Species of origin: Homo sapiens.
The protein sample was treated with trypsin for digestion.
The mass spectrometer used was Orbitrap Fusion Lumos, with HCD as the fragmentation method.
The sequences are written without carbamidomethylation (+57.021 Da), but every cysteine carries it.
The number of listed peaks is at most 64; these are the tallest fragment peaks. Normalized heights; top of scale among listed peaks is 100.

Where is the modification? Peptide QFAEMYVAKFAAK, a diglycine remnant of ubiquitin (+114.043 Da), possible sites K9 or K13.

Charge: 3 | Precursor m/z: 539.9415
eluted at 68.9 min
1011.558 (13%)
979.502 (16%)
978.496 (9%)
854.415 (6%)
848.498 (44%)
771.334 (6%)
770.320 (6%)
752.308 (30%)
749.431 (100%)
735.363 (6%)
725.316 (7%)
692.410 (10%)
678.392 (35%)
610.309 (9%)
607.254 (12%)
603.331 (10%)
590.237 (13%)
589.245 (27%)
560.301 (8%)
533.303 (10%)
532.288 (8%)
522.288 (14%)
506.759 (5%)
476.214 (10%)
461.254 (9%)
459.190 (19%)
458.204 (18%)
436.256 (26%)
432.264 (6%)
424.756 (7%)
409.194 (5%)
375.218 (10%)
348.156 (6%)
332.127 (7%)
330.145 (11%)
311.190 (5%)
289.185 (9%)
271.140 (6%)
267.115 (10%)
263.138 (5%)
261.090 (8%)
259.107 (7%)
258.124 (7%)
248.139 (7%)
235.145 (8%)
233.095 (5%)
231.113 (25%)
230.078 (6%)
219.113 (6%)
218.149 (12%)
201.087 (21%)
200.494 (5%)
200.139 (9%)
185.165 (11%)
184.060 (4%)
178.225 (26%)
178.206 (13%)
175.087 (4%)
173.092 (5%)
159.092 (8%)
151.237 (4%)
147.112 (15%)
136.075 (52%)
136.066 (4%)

A modification at K9 accounts for y(1) at 147.112, y(2) at 218.149 and y(4) at 436.256, whereas one at K13 does not. site: K9 | peptide: QFAEMYVAK[+114.0429]FAAK.

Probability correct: 99%
Explained peaks: 147.112 [y(1)]; 218.149 [y(2)]; 289.185 [y(3)]; 436.256 [y(4)]; 678.392 [y(5)]; 749.431 [y(6)]; 375.218 [y(6)++]; 848.498 [y(7)]; 424.756 [y(7)++]; 1011.558 [y(8)]; 476.214 [b(4)]; 607.254 [b(5)]; 770.320 [b(6)]; 200.139 [y(2)-H2O]; 258.124 [b(2)-H2O]; 259.107 [b(2)-NH3]; 330.145 [b(3)-NH3]; 458.204 [b(4)-H2O]; 459.190 [b(4)-NH3]; 589.245 [b(5)-H2O]; 752.308 [b(6)-H2O]; 248.139 [a(2)]; 173.092 [int(AE-CO)]; 201.087 [int(AE)]; 219.113 [int(FA)]; 233.095 [int(EM-CO)]; 235.145 [int(YV-CO)]; 261.090 [int(EM)]; 263.138 [int(YV)]; 332.127 [int(AEM)]; 348.156 [int(FAE)]; 532.288 [int(AK[+114.0429]FA)]; 136.075 [Imm-Y]